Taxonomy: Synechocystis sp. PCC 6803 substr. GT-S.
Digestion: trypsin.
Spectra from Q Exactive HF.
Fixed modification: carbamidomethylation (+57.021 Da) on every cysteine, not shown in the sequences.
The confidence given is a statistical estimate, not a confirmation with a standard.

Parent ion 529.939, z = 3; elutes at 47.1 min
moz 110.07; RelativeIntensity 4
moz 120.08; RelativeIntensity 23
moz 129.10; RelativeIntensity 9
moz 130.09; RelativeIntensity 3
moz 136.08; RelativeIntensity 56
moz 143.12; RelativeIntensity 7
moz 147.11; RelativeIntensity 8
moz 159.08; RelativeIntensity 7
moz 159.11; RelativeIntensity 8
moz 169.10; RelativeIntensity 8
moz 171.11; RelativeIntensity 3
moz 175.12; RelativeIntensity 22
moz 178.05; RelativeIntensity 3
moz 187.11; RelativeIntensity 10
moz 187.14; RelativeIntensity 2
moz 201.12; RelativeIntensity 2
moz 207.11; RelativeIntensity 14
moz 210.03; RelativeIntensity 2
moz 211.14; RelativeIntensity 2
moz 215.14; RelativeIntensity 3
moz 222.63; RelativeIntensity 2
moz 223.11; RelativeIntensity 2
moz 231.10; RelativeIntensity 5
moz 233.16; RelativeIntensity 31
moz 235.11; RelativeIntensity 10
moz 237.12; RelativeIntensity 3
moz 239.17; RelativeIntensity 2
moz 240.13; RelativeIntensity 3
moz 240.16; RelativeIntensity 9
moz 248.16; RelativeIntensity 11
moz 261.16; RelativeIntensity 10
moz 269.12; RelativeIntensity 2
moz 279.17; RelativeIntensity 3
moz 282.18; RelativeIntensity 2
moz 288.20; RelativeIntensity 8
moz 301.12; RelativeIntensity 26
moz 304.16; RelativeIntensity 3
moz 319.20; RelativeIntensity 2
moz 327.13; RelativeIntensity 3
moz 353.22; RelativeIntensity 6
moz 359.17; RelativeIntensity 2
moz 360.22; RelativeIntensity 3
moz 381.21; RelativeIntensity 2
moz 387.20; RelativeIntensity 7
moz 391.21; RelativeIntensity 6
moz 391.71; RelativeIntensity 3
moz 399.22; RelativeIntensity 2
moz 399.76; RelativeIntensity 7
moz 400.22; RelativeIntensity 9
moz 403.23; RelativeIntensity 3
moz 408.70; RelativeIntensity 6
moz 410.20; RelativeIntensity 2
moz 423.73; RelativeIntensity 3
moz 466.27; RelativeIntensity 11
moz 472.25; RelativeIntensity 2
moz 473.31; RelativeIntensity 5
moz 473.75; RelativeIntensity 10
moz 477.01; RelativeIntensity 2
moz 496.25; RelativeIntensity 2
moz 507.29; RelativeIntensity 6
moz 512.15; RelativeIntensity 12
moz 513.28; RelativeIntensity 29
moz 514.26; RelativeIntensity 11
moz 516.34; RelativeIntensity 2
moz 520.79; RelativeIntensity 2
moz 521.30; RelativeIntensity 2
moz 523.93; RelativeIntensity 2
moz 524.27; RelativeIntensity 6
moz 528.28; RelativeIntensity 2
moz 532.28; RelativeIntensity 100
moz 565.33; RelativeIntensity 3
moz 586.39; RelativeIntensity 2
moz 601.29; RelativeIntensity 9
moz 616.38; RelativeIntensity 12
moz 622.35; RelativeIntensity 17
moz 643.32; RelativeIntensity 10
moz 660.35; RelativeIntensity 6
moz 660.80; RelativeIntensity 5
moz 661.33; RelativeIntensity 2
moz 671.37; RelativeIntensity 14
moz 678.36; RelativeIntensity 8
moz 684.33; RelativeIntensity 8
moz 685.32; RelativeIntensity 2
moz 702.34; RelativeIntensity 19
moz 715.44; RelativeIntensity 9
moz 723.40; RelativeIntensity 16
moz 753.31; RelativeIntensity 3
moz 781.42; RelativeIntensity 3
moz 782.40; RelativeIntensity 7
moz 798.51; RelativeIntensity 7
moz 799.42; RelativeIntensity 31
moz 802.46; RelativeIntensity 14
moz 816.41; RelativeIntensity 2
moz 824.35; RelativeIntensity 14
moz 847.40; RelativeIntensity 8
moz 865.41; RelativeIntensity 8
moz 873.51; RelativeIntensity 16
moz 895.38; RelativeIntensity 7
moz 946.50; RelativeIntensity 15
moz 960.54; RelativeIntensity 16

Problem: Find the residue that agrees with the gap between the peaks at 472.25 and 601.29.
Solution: Gap 129.04: glutamate (E), residue mass 129.04.

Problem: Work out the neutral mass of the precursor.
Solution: First m/z − 1.00728, then × 3: 1586.795 Da.

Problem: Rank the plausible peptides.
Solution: SRDIETYTGVFATK (99%)

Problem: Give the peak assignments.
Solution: 120.08 imm F | 129.10 y1-H2O | 130.09 y1-NH3 | 136.08 imm Y | 147.11 y1 | 248.16 y2 | 319.20 y3 | 359.17 b3 | 466.27 y4 | 472.25 b4 | 514.26 int RDIE | 523.93 parent-H2O^3+ | 524.27 parent-NH3^3+ | 565.33 y5 | 601.29 b5 | 622.35 y6 | 684.33 b6-H2O | 685.32 b6-NH3 | 702.34 b6 | 723.40 y7 | 865.41 b7

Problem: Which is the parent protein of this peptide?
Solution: Dihydrolipoyl dehydrogenase (lpdA, P72740), residues 231 to 244.

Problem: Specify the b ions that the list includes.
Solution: b3, b4, b5, b6 and b7.

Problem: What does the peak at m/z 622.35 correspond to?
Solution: The ion y6 gives the peak at m/z 622.35; it corresponds to the last 6 residues (GVFATK), charge 1+.